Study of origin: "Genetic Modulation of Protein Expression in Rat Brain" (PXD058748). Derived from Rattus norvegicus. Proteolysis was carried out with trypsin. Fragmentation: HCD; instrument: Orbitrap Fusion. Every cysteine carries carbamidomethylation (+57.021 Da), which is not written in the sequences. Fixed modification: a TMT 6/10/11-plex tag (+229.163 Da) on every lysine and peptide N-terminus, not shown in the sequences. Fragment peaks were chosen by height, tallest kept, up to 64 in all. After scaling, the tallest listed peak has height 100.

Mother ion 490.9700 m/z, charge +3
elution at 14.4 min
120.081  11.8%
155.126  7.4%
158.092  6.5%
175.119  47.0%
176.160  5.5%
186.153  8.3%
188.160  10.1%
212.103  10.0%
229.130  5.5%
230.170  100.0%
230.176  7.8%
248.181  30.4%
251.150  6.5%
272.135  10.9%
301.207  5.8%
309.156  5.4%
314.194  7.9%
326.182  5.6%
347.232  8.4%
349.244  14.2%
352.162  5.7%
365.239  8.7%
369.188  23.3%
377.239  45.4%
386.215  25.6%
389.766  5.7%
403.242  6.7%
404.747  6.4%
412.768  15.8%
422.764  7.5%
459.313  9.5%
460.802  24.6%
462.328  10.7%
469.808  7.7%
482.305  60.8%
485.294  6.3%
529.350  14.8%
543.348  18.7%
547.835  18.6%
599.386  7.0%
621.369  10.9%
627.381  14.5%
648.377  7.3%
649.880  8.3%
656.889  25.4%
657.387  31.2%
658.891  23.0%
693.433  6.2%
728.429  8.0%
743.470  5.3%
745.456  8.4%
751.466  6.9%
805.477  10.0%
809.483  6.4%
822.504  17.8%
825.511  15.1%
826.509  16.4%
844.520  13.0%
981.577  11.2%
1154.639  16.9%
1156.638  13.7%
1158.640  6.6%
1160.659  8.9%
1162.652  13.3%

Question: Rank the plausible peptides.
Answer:
  FIHTKPNR, 0.99

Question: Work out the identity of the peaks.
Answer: 120.08 is immonium F, 158.09 is y1-NH3, 175.12 is y1, 230.17 is whole tag, 272.14 is y2-NH3, 314.19 is b3^2, 349.24 is a1, 369.19 is y3-NH3, 377.24 is b1, 386.22 is y3, 422.76 is y5^2, 462.33 is a2, 485.29 is p-NH3^3, 543.35 is b5^2, 547.84 is y7^2, 599.39 is a3, 627.38 is b3, 728.43 is b4, 743.47 is y4, 826.51 is y5-H2O, 844.52 is y5, 981.58 is y6